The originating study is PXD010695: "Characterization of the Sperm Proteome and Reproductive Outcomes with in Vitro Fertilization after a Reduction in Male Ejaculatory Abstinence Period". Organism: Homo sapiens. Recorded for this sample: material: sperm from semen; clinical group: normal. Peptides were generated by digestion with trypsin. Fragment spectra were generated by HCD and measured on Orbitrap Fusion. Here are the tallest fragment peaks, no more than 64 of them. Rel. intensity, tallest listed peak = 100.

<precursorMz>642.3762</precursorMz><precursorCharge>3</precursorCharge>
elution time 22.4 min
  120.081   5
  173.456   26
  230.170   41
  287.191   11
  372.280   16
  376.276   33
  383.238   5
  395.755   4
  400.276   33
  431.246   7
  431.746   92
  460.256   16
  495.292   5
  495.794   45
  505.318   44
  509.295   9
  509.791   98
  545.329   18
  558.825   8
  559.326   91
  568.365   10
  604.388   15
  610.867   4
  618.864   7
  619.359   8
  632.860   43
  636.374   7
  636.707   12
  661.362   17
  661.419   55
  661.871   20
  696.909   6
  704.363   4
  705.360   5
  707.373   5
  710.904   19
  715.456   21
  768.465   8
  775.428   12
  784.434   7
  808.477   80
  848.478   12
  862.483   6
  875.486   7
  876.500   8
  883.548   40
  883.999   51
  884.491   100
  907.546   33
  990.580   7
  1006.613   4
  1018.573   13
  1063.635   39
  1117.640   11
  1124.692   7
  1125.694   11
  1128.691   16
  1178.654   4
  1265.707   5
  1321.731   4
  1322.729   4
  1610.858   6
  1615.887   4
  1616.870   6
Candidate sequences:
1. [+229.1629]-C[+57.0215]K[+229.1629]DGVVFGVEK[+229.1629] (almost certain, 99%)
PTMs: a TMT 6/10/11-plex tag on the N-terminus, carbamidomethylation on C1, a TMT 6/10/11-plex tag on K2 and a TMT 6/10/11-plex tag on K11 | Molecular formula: C78[13C]12H148N17[15N]3O23S | Explained intensity: 54% | Bonds covered: 10 of 10 | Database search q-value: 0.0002 | From protein: Proteasome subunit alpha type-3 (PSMA3, P25788) | Protein positions: 42-52 | Species: Homo sapiens | Precursor neutral mass: 1924.107 Da
Assigned peaks: 120.081 = F immonium | 230.170 = intact tag | 376.276 = y1 | 431.746 = b3++ | 460.256 = b4++ | 495.292 = y7-NH3++ | 505.318 = y2 | 509.791 = b5++ | 559.326 = b6++ | 604.388 = y3 | 632.860 = b7++ | 636.374 = precursor-H2O+++ | 636.707 = precursor-NH3+++ | 710.904 = b9++ | 768.465 = y10++ | 775.428 = b10++ | 808.477 = y5 | 862.483 = b3 | 907.546 = y6 | 990.580 = a5 | 1006.613 = y7 | 1018.573 = b5 | 1063.635 = y8 | 1117.640 = b6 | 1178.654 = y9 | 1321.731 = b8 | 1322.729 = b8 isotope